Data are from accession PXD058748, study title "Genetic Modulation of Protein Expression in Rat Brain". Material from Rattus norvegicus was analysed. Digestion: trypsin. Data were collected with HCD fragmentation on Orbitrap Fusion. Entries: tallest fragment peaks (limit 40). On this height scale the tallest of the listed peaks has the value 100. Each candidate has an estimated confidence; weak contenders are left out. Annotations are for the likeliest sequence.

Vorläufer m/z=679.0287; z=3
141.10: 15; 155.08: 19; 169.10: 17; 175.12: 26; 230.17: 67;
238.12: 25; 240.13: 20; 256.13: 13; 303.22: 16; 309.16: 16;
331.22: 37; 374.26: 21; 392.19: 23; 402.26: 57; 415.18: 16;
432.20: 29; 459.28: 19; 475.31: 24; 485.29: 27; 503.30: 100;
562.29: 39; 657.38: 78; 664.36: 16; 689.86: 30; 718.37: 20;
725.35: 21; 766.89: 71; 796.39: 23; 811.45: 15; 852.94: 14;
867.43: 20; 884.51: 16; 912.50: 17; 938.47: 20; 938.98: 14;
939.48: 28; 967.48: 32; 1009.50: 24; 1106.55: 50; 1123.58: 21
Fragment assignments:
b3	503.30
b5	657.38
y16 2+	766.89
cleaved tag	230.17
b2	402.26
y11-NH3	1106.55
y11 2+	562.29
b1	331.22
y14 2+	689.86
y3	432.20
b3-H2O	485.29
y1	175.12
int. TPG-H2O	238.12
y10-NH3	1009.50
a3	475.31
y7-NH3	796.39
y11	1123.58
a2	374.26
y6-NH3	725.35
y8-NH3	867.43
y9-NH3	938.47
int. PAA	240.13
y15 2+	718.37
int. PG	155.08
int. PA	169.10
b8	912.50
a8	884.51
int. PGPG	309.16
y3-NH3	415.18
a1	303.22
int. PA-CO	141.10
b7	811.45
y18 2+	852.94
int. TPG	256.13
Best match: [TMT6plex]-TATPGPGTPAAAAGPRPC[Carbamidomethyl]R
Match confidence: 99%
Alternatives: none
Mods: a TMT 6/10/11-plex tag on the N-terminus and carbamidomethylation on C18
Chemical formula: C83[13C]4H144N27[15N]O26S
Precursor mass error: +0.5 ppm
Explained intensity: 89%
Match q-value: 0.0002
Protein match: Lysophosphatidylglycerol acyltransferase 1 (Lpgat1, F1LTX8)
Protein's organism: Rattus norvegicus
Order not shown by the fragments: P6-G7, P9-R16, P17-C18